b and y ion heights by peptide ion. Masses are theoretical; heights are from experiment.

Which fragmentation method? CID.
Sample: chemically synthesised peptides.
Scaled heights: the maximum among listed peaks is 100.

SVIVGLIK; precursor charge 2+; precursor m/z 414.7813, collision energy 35
187.108 29 b2
300.192 7 b3
321.731 5 y6(2+)
399.260 4 b4
430.302 6 y4
529.371 16 y5
642.455 100 y6
682.450 1 b7

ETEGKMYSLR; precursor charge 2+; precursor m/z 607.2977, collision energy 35
375.235 25 y3
427.731 42 y7(2+)
492.253 33 y8(2+)
538.298 58 y4
542.776 50 y9(2+)
669.339 100 y5
797.434 17 y6
854.455 50 y7
983.498 17 y8

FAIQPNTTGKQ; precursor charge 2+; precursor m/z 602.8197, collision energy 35
219.113 14 b2
275.171 4 y2
332.193 18 y3
373.196 2 y7(2+)
433.241 5 y4
437.225 6 y8(2+)
460.255 25 b4
493.767 18 y9(2+)
529.285 40 y10(2+)
534.288 4 y5
557.308 5 b5
648.331 3 y6
671.351 3 b6
745.384 100 y7
772.399 10 b7
873.446 22 b8
930.468 5 b9
986.527 7 y9
1057.564 14 y10
1058.563 23 b10